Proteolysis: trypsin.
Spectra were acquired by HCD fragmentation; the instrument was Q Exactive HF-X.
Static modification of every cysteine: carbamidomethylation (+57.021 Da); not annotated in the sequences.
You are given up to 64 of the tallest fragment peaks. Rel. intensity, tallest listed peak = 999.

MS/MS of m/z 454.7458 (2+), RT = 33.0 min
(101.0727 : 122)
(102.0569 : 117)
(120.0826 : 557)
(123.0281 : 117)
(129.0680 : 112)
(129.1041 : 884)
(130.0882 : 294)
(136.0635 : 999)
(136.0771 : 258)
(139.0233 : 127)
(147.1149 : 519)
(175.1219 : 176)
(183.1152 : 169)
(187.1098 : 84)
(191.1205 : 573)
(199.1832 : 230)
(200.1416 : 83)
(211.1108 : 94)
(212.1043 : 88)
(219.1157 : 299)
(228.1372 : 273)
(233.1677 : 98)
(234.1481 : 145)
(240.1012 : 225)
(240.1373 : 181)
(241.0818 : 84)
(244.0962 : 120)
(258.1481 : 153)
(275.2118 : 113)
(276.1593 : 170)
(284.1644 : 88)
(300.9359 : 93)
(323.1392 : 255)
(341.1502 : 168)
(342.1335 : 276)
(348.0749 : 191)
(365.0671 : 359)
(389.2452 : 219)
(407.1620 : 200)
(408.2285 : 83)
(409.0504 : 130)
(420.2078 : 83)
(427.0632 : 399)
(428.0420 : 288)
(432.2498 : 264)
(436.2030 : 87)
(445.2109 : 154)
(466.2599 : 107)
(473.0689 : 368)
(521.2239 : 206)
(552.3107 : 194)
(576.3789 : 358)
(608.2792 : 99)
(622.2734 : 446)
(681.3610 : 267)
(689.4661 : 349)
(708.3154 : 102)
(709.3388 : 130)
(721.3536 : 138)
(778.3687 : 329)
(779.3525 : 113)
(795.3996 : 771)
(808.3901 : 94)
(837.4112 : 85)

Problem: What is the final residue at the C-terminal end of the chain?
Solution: K, lysine.

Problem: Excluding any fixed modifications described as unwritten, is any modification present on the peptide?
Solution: Negative.

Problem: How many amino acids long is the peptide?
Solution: Peptide length = 7 residues.

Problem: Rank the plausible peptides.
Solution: {"INEYLEK": "almost certain"}

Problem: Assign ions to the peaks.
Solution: 102.0569 [Imm-E] | 129.1041 [y1-H2O] | 130.0882 [y1-NH3] | 136.0771 [Imm-Y] | 147.1149 [y1] | 200.1416 [a2] | 211.1108 [b2-NH3] | 228.1372 [b2] | 258.1481 [y2-H2O] | 276.1593 [y2] | 389.2452 [y3] | 407.1620 [NEY internal] | 552.3107 [y4] | 681.3610 [y5] | 778.3687 [y6-NH3] | 795.3996 [y6]

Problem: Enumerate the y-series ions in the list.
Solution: y1, y2, y3, y4, y5 and y6.

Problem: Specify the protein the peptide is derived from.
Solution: PRD domain-containing protein (RAK27_10085, A0AAW9JQQ1, Carnobacterium maltaromaticum), residues 247 to 253.

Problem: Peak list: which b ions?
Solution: b2.

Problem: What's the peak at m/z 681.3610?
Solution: Ion: y5. m/z: 681.3610. Corresponds to the last 5 residues (EYLEK), charge 1+.